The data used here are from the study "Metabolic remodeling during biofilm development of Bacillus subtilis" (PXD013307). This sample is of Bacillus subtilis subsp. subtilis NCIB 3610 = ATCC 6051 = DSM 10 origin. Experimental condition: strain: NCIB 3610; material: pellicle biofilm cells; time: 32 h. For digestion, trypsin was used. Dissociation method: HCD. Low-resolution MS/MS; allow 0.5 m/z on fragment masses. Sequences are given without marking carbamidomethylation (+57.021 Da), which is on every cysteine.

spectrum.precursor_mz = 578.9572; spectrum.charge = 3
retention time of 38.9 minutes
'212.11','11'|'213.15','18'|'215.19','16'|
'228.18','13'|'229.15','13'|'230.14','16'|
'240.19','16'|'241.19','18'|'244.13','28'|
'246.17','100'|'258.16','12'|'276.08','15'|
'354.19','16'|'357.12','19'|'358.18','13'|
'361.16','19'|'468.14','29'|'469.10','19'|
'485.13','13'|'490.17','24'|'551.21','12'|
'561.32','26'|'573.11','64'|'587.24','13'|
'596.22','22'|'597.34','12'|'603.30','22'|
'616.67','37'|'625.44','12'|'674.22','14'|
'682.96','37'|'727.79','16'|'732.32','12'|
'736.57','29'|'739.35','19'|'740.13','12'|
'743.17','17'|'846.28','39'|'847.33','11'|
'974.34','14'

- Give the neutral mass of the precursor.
  Subtract 1.00728 from the m/z and multiply the result by 3: 1733.850 Da.

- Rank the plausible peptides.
  QELDQFKNELEDVK (confident, 99%)

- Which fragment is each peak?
  228.18 is y2-H2O, 229.15 is y2-NH3, 230.14 is a2, 246.17 is y2, 258.16 is b2, 361.16 is y3, 468.14 is b4-H2O, 490.17 is y4, 561.32 is y9++, 573.11 is p-H2O+++, 596.22 is b5-H2O, 603.30 is y5, 625.44 is y10++, 682.96 is y11++, 732.32 is y6, 739.35 is y12++, 846.28 is y7, 847.33 is y7 13C, 974.34 is y8

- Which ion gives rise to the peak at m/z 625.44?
  Peak m/z 625.44 -> y10++: the last 10 residues (QFKNELEDVK), charge 2+.

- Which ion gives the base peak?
  The peak at m/z 246.17 is the ion y2, which here means the last 2 residues (VK), charge 1+.